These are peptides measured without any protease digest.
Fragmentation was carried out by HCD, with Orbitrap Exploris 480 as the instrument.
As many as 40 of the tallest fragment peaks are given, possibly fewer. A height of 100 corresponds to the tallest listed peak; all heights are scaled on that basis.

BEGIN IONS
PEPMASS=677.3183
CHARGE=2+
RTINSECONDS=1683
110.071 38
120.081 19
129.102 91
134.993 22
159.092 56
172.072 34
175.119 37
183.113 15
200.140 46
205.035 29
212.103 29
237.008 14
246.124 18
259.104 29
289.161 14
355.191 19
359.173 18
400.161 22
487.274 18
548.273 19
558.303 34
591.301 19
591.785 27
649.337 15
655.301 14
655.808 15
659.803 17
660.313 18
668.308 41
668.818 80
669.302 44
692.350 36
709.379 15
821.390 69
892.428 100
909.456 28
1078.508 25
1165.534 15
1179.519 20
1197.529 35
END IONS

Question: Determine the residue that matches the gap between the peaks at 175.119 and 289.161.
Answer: Here the gap is 114.042, a match for asparagine (N) with its residue mass of 114.043.

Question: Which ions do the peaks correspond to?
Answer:
ion	m/z
y_7-NH3	892.428
y_6-NH3	821.390
Imm-W	159.092
prec-H2O++	668.308
y_1	175.119
y_5-NH3	692.350
b_2	172.072
b_3	259.104
y_7	909.456
y_9++	591.785
y_8-NH3	1078.508
b_10	1179.519
y_8++	548.273
y_5++	355.191
y_4-NH3	591.301
y_9-NH3	1165.534
y_5	709.379
y_2	289.161

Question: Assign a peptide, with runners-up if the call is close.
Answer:
1. GNSWAETYRNR, 99%

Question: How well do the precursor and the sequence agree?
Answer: The calculated m/z comes out at 677.3184, for an error of -0.1 ppm.